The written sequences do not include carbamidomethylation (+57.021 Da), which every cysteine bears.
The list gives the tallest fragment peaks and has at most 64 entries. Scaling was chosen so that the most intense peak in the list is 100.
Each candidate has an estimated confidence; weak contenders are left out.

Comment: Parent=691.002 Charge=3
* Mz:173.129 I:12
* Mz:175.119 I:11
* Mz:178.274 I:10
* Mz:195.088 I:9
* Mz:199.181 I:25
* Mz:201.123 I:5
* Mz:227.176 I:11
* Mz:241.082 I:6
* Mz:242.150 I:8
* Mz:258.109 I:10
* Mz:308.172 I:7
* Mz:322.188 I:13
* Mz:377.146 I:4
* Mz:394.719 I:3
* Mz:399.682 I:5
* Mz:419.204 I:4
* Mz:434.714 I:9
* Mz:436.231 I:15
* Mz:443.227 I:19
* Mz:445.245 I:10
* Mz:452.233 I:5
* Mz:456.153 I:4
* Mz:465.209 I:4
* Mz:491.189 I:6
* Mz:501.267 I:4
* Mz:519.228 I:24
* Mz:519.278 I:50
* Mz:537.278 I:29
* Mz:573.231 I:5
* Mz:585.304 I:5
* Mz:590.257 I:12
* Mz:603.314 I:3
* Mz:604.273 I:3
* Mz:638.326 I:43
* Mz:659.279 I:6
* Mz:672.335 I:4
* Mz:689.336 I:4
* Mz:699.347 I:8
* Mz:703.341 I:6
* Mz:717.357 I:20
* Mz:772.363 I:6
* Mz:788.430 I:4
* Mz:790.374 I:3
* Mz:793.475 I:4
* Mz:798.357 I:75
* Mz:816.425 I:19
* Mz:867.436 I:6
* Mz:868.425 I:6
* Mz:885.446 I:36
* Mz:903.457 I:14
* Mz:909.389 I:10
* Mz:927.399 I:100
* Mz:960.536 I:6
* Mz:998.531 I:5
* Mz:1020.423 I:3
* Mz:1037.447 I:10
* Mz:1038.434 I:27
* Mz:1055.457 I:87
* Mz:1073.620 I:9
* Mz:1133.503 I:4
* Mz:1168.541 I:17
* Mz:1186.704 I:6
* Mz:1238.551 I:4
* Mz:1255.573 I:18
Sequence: IIW[Dioxidation]GTNVSIQECTTNFR
Confidence: probable
Also possible: none
PTMs: dioxidation on W3
Molecular formula: C89H139N25O30S
Theoretical neutral mass: 2069.9840 Da
Cleavages seen: 14 of 16
Protein: DNA replication licensing factor MCM4 (MCM4, P30665)
Location: 179-195
Neutral mass: 2069.984 Da
Order not shown by the fragments: G4-T5
Peak annotations: int(SI-CO) = 173.129; y1 = 175.119; a2 = 199.181; int(SI) = 201.123; b2 = 227.176; int(IQ) = 242.150; int(QE) = 258.109; y2 = 322.188; int(W[Dioxidation]GT) = 377.146; y6²⁺ = 399.682; y3-NH3 = 419.204; y3 = 436.231; b3 = 445.245; int(W[Dioxidation]GTN) = 491.189; y8-H2O²⁺ = 519.228; y4 = 537.278; b5-H2O = 585.304; b5 = 603.314; y5 = 638.326; b6-H2O = 699.347; b6 = 717.357; a7 = 788.430; y6 = 798.357; b7 = 816.425; b8-H2O = 885.446; b8 = 903.457; y7-H2O = 909.389; y7 = 927.399; b9-H2O = 998.531; y8-H2O = 1037.447; y8-NH3 = 1038.434; y8 = 1055.457; y9 = 1168.541; y10-NH3 = 1238.551; y10 = 1255.573

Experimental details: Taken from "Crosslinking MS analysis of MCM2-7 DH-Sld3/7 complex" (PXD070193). The material is from Saccharomyces cerevisiae. Experimental condition: run type: fraction series; material: purified MCM2-7 double hexamer-Sld3/Sld7 protein complex; treatment: BS3 crosslinking; dose: 5 mM BS3; extract: tryptic peptides, size exclusion enriched crosslinked peptides; fraction: SEC fraction 10. The digest was prepared with trypsin. Data were collected on Orbitrap Fusion Lumos.